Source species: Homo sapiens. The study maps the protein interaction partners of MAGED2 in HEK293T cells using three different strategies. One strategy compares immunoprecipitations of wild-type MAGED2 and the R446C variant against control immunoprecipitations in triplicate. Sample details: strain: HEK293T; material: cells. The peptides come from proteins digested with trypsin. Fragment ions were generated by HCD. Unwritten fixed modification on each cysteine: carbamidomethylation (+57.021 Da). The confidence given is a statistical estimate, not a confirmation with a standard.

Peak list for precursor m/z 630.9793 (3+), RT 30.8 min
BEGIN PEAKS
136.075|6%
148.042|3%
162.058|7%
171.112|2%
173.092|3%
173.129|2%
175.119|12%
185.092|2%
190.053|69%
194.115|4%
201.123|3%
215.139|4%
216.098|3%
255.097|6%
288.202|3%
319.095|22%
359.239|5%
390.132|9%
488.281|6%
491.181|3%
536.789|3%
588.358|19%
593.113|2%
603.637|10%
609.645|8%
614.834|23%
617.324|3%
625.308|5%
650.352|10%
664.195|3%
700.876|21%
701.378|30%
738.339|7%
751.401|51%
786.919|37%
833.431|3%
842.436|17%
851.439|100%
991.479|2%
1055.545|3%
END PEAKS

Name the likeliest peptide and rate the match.
[Acetyl]-M[Oxidation]EATTAGVGRLEEEALR (confident, 99%)

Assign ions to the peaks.
851.439 y16++
190.053 b1
751.401 y14++
786.919 y15++
701.378 y13++ M+1
614.834 y11++
319.095 b2
700.876 y13++
175.119 y1
650.352 y12++
390.132 b3
609.645 prec-CH4SO+++
162.058 a1
255.097 b2-CH4SO
488.281 y4
625.308 prec-NH3+++
359.239 y3
491.181 b4
173.092 int AT
1055.545 y9-NH3
617.324 y5
288.202 y2
536.789 y9++

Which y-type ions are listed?
y1, y2, y3, y4, y5, y9, y11, y12, y13, y14, y15 and y16.

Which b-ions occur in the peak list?
b1, b2, b3 and b4.

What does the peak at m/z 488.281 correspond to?
You are looking at y4 at m/z 488.281, which corresponds to the last 4 residues (EALR), charge 1+.

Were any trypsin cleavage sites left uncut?
The peptide has 1, after R10.